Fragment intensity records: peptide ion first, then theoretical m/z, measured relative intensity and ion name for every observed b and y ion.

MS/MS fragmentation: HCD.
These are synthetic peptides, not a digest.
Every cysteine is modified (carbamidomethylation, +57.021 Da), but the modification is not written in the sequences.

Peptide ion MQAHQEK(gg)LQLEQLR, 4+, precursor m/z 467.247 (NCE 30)
175.119 22 y1
234.605 3 b4(2+)
260.106 13 b2
288.203 19 y2
298.634 2 b5(2+)
329.698 2 y5(2+)
331.143 3 b3
360.847 3 b8(3+)
381.228 2 y8(3+)
416.262 64 y3
466.928 2 y10(3+)
468.202 4 b4
484.224 4 b7(2+)
536.294 3 y12(3+)
540.766 7 b8(2+)
545.304 100 y4
571.338 2 y8(2+)
604.796 5 b9(2+)
658.388 80 y5
725.304 6 b6
768.418 7 y11(2+)
786.447 27 y6
899.531 7 y7
1080.526 2 b8

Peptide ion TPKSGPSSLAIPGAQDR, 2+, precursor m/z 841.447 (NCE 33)
175.119 28 y1
199.108 11 b2
327.203 16 b3
414.235 12 b4
471.256 6 b5
489.242 2 y4
546.263 5 y5
606.323 5 y12(2+)
643.316 100 y6
742.397 31 y15(2+)
756.400 16 y7
790.923 25 y16(2+)
827.437 32 y8
855.457 11 b9
926.494 5 b10
940.521 16 y9
1027.553 13 y10
1039.578 12 b11
1114.585 7 y11
1211.638 40 y12
1268.659 54 y13
1355.691 71 y14
1483.786 13 y15

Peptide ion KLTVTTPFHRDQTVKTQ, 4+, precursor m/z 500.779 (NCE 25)
147.076 45 y1
242.186 8 b2
248.124 4 y2
371.532 3 y9(3+)
442.302 5 b4
452.905 100 y11(3+)
486.588 7 y12(3+)
488.265 9 y8(2+)
520.271 5 y13(3+)
543.350 13 b5
553.293 7 y14(3+)
556.794 32 y9(2+)
584.997 3 b15(3+)
586.976 36 y15(3+)
618.679 11 b16(3+)
624.671 39 y16(3+)
630.328 16 y10(2+)
644.398 20 b6
648.857 16 b11(2+)
678.855 90 y11(2+)
729.378 9 y12(2+)
779.902 11 y13(2+)
829.436 6 y14(2+)

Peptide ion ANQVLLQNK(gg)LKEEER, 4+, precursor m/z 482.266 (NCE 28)
175.119 10 y1
186.087 17 b2
304.162 12 y2
314.146 24 b3
345.674 5 y5(2+)
402.217 9 y6(2+)
413.214 30 b4
429.893 5 y9(3+)
433.204 7 y3
467.588 17 y10(3+)
505.283 23 y11(3+)
523.285 15 y7(2+)
526.298 27 b5
538.305 6 y12(3+)
562.247 16 y4
580.307 100 y8(2+)
639.382 4 b6
644.336 95 y9(2+)
690.342 12 y5
700.878 95 y10(2+)
757.420 49 y11(2+)
803.426 7 y6
806.954 23 y12(2+)

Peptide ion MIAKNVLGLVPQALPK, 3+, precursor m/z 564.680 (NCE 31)
147.113 3 y1
244.166 9 y2
245.132 12 b2
316.169 2 b3
327.203 36 y6(2+)
357.250 2 y3
376.737 3 y7(2+)
414.244 2 b8(2+)
428.287 5 y4
470.786 2 b9(2+)
556.345 3 y5
558.307 2 b5
653.398 100 y6
657.375 5 b6
724.453 5 y14(2+)
724.937 2 b14(2+)
752.466 11 y7
770.459 4 b7
827.481 8 b8
865.551 2 y8
922.572 14 y9
940.565 21 b9
1035.656 6 y10
1039.633 3 b10
1134.724 2 y11

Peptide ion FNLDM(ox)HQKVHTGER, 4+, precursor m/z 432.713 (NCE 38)
175.119 42 y1
231.619 1 y4(2+)
262.119 17 b2
300.148 33 y5(2+)
304.162 4 y2
349.683 5 y6(2+)
361.183 43 y3
364.528 14 y9(3+)
375.203 2 b3
377.187 4 b9(3+)
413.540 5 y10(3+)
413.730 6 y7(2+)
451.882 3 y11(3+)
462.231 100 y4
477.759 8 y8(2+)
489.577 4 y12(3+)
546.289 26 y9(2+)
599.290 80 y5
619.807 5 y10(2+)
677.320 4 y11(2+)
698.358 38 y6
826.453 29 y7
954.512 18 y8
1091.570 2 y9

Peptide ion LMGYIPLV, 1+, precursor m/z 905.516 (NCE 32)
231.170 14 y2
245.132 28 b2
302.153 43 b3
328.223 100 y3
441.307 12 y4
465.217 52 b4
578.301 8 b5
675.353 5 b6

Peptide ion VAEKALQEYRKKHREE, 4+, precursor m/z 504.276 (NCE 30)
148.060 4 y1
171.113 8 b2
276.156 1 y6(3+)
285.635 2 y4(2+)
382.544 4 y8(3+)
468.244 1 y10(3+)
499.287 3 b5
505.939 1 y11(3+)
529.618 3 y12(3+)
570.263 2 y4
572.316 20 y13(3+)
573.312 12 y8(2+)
615.331 31 y14(3+)
637.834 9 y9(2+)
639.010 100 y15(3+)
701.863 8 y10(2+)
758.405 8 y11(2+)
793.924 20 y12(2+)
857.971 4 y13(2+)

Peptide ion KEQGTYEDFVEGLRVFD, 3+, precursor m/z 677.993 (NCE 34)
134.045 9 y1
258.145 4 b2
281.113 21 y2
386.203 8 b3
476.206 5 b8(2+)
536.283 12 y4
544.273 9 b5
649.367 12 y5
706.388 80 y6
826.899 15 b14(2+)
835.431 100 y7
876.434 7 b15(2+)
934.499 23 y8
951.405 51 b8
1098.474 28 b9
1196.595 3 y10
1197.542 5 b10

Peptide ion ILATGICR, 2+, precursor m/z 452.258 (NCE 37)
175.119 20 y1
227.175 26 b2
298.213 2 b3
335.150 6 y2
448.234 4 y3
505.255 20 y4
606.303 30 y5
677.340 100 y6
790.424 27 y7

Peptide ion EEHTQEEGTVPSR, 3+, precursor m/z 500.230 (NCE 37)
175.119 16 y1
180.106 10 y3(2+)
259.092 2 b2
262.151 8 y2
359.204 100 y3
396.151 8 b3
458.272 16 y4
497.199 6 b4
559.320 9 y5
616.341 29 y6
625.258 8 b5
745.384 5 y7
754.300 10 b6
883.343 3 b7
940.364 3 b8
1041.412 1 b9